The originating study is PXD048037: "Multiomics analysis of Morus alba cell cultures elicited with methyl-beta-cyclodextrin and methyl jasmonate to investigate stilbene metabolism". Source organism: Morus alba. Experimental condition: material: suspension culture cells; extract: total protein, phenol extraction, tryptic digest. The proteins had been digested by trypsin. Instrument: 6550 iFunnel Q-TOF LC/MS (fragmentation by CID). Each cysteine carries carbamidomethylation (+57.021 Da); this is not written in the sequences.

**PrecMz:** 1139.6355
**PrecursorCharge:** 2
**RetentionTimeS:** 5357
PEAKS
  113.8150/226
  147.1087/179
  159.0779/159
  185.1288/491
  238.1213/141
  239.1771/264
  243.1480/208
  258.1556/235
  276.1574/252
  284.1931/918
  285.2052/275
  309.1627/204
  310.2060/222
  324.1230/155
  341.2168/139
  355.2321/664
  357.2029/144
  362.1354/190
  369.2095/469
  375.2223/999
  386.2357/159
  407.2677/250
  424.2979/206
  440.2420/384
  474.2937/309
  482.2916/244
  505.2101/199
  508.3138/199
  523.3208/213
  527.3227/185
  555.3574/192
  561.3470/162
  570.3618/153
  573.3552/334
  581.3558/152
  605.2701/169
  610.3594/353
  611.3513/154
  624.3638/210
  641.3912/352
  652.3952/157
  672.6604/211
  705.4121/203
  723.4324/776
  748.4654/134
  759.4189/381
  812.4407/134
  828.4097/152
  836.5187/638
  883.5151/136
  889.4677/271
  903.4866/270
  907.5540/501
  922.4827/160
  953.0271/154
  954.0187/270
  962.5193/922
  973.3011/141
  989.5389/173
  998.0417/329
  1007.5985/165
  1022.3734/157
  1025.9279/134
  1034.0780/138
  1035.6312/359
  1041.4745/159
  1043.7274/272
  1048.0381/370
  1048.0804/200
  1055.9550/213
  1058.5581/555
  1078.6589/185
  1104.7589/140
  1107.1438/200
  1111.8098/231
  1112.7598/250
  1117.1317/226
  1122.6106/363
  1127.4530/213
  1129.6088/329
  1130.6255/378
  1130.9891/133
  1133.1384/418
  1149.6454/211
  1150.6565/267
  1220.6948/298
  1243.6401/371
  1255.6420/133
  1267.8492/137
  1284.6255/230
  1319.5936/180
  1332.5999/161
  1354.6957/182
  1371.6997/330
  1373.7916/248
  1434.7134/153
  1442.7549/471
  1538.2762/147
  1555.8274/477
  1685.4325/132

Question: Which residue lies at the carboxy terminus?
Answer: K (lysine).

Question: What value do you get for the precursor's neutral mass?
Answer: Neutral mass: 2277.256 Da; formula: (m/z − 1.00728) × 2.

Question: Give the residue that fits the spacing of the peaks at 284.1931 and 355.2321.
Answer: That is a gap of 71.0390, so it matches alanine (A) (residue mass 71.0371).

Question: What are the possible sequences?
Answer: ALVAPASLIAQNAGIEGEVVVEK
Estimated confidence: very strong, 99%

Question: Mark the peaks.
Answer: 185.1288 [b2] | 276.1574 [y2] | 284.1931 [b3] | 355.2321 [b4] | 369.2095 [internal-PASL] | 375.2223 [y3] | 474.2937 [y4] | 482.2916 [internal-PASLI] | 523.3208 [b6] | 555.3574 [y5-H2O] | 573.3552 [y5] | 610.3594 [b7] | 723.4324 [b8] | 759.4189 [y7] | 836.5187 [b9] | 907.5540 [b10] | 954.0187 [y19-NH3++] | 962.5193 [y19++] | 989.5389 [y20-NH3++] | 998.0417 [y20++] | 1035.6312 [b11] | 1058.5581 [y10] | 1129.6088 [y11] | 1130.6255 [precursor-H2O++] | 1149.6454 [b12] | 1150.6565 [b12 isotope] | 1220.6948 [b13] | 1243.6401 [y12] | 1354.6957 [y13-NH3] | 1371.6997 [y13] | 1373.7916 [b15-NH3] | 1442.7549 [y14] | 1555.8274 [y15]

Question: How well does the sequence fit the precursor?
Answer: Calculated m/z 1139.6363 implies an error of -0.7 ppm.

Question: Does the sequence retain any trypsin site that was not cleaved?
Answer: No site was missed.

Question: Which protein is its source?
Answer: RuBisCO large subunit-binding protein subunit alpha (L484_007494, W9SAI5, Morus notabilis), residues 491 to 513.